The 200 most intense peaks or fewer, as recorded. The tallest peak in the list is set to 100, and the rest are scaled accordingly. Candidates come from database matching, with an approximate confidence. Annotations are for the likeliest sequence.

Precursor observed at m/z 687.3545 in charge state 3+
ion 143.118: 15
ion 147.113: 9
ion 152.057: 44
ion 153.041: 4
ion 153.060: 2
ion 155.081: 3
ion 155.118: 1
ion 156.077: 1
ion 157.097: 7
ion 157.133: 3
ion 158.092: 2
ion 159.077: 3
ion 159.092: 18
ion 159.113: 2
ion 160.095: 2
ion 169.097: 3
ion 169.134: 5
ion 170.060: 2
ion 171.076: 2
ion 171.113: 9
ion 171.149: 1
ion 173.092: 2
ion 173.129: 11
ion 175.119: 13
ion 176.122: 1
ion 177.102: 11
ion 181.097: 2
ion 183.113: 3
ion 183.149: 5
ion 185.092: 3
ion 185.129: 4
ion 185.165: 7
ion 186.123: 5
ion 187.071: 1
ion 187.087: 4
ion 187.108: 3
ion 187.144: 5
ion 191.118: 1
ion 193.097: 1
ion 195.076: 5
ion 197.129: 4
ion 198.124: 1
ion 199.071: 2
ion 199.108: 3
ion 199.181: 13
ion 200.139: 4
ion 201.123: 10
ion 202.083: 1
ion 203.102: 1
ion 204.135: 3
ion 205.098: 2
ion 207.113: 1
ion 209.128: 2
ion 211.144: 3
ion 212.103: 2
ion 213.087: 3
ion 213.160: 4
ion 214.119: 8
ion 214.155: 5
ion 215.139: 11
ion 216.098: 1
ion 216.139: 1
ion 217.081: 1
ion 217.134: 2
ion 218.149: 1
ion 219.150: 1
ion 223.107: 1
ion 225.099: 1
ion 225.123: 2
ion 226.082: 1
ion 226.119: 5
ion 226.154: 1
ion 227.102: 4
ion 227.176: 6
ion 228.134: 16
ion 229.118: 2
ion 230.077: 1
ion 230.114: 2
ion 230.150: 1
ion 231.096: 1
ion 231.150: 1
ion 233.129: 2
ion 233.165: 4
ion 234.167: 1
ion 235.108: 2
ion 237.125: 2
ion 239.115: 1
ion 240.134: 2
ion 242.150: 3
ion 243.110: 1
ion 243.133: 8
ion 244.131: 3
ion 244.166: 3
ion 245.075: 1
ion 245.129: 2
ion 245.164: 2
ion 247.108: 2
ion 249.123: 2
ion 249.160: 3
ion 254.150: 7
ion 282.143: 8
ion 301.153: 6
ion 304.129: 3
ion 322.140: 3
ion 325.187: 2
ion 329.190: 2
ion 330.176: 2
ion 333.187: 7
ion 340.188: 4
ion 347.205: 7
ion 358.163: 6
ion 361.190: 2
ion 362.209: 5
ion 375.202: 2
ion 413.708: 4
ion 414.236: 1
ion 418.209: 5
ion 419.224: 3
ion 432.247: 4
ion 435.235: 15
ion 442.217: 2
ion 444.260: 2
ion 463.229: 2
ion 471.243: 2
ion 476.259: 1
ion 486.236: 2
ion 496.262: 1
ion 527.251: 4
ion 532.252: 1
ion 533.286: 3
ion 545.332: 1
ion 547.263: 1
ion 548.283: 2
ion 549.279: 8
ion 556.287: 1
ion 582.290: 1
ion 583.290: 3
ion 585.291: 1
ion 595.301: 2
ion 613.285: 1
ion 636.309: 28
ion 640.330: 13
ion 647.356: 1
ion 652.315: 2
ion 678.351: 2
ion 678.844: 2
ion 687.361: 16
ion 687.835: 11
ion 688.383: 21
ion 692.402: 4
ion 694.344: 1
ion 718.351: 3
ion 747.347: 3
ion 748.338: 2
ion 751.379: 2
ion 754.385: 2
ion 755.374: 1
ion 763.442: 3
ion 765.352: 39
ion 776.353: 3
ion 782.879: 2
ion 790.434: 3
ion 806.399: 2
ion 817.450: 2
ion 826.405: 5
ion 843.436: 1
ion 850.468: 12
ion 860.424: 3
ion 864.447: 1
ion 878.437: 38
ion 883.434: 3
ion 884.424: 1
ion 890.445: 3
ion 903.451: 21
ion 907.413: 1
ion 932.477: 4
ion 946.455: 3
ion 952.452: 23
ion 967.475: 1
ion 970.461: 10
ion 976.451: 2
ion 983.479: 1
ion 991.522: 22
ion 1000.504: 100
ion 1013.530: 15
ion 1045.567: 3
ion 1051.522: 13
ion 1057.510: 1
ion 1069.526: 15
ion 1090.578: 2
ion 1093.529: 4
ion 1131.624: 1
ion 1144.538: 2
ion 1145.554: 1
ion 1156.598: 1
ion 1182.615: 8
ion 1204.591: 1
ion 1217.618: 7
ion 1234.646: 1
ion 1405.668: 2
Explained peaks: 175.119 = y1, 435.235 = y3, 549.279 = y4, 636.309 = y5, 765.352 = y6, 878.437 = y7, 991.522 = y8, 496.262 = y8(2+), 1090.578 = y9, 1234.646 = y11, 301.153 = b2, 527.251 = b4, 640.330 = b5, 826.405 = b6, 413.708 = b6(2+), 883.434 = b7, 442.217 = b7(2+), 970.461 = b8, 1069.526 = b9, 1182.615 = b10, 158.092 = y1-NH3, 418.209 = y3-NH3, 532.252 = y4-NH3, 747.347 = y6-H2O, 860.424 = y7-H2O, 1217.618 = y11-NH3, 952.452 = b8-H2O, 1051.522 = b9-H2O, 226.119 = int GSV-H2O, 244.131 = int GSV, 340.188 = int PEL, 486.236 = int ELWG, 583.290 = int PELWG, 159.092 = Imm-W, 160.095 = Imm-W M+1, 176.122 = y1 M+1
Candidate sequences:
1. K(cam)DPELWGSVLLESNPYR (weak)
2. (cam)-KDPELWGSVLLESNPYR (very weak)
The site of the modification is ambiguous.

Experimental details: Source species: Mus musculus. Sample details: strain: NOD; material: pancreatic islets. The protease here was trypsin. Instrument of acquisition: timsTOF. Peaks come from MaxQuant's processed lists, in which most multiply charged fragments are given as 1+.